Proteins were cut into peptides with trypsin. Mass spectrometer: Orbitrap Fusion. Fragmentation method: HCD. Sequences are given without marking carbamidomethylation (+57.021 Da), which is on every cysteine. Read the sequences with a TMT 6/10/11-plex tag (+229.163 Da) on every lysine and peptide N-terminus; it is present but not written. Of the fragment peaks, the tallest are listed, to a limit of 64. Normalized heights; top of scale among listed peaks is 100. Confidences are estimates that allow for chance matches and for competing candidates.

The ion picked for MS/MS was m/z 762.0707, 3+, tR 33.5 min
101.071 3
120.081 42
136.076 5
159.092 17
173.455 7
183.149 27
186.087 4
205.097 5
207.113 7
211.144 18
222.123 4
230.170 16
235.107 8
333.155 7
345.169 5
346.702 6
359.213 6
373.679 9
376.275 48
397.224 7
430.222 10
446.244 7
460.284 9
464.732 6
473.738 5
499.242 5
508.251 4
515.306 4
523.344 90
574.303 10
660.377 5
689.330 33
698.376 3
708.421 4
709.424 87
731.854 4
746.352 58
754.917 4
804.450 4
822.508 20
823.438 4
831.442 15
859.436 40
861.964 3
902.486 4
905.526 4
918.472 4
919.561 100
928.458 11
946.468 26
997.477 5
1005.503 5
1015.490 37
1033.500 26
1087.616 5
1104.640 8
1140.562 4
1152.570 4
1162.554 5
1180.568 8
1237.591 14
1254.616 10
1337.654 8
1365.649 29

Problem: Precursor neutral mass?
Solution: By the relation M = (m/z − 1.00728) × 3, M is 2283.190 Da.

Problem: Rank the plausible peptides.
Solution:
1. ESQDGLSSFGQPLWFK, near certain

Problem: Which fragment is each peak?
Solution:
101.07,Q immonium
120.08,F immonium
159.09,W immonium
183.15,internal PL-CO
186.09,internal GQ
205.10,internal FG
207.11,internal SF-CO
211.14,internal PL
230.17,intact tag
235.11,internal SF
333.16,internal FGQ
346.70,y3-NH3²⁺
359.21,b1
376.28,y1
397.22,internal PLW
446.24,b2
460.28,y5²⁺
523.34,y2
574.30,b3
689.33,b4
709.42,y3
746.35,b5
822.51,y4
831.44,a6
859.44,b6
918.47,a7
919.56,y5
928.46,b7-H2O
946.47,b7
1005.50,a8
1015.49,b8-H2O
1033.50,b8
1087.62,y7-NH3
1104.64,y7
1152.57,a9
1162.55,b9-H2O
1180.57,b9
1237.59,b10
1337.65,a11
1365.65,b11

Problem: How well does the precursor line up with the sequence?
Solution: Theoretical m/z 762.0720; mass error -1.7 ppm.

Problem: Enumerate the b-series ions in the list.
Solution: b1, b2, b3, b4, b5, b6, b7, b8, b9, b10 and b11.

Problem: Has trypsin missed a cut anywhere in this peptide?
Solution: It has none.